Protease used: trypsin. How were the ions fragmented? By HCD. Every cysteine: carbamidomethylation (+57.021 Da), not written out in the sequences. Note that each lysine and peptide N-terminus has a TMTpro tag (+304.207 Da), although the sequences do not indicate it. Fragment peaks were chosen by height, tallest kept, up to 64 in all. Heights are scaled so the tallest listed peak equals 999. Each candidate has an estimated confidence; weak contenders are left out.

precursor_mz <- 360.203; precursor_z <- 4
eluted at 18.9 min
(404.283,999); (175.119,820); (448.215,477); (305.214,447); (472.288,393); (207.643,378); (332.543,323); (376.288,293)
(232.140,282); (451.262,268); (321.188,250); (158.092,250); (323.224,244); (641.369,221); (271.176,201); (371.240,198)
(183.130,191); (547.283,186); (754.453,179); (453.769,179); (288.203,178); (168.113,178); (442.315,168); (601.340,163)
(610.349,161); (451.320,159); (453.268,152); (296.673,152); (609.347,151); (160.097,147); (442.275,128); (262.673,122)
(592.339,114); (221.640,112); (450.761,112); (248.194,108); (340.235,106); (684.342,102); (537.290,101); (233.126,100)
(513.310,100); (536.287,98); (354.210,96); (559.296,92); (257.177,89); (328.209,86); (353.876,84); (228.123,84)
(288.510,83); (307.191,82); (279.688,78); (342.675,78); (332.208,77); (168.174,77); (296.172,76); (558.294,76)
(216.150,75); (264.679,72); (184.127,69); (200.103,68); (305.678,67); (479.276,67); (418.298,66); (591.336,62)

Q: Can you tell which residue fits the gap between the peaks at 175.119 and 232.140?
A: The two peaks differ by 57.021; this matches glycine (G), residue mass 57.021.

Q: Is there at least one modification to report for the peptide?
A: No modification to report.

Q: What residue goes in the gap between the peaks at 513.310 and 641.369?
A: For a gap of 128.059, the match is glutamine (Q), with residue mass 128.059.

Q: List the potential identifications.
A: HAQIHVSEGR (near certain)

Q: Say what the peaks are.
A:
  158.092 y1-NH3
  175.119 y1
  221.640 b1++
  232.140 y2
  305.214 tag ion
  321.188 b3++
  342.675 y6++
  442.275 b1
  448.215 y4
  513.310 b2
  547.283 y5
  641.369 b3
  684.342 y6
  754.453 b4

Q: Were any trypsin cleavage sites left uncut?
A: Missed cleavages: none.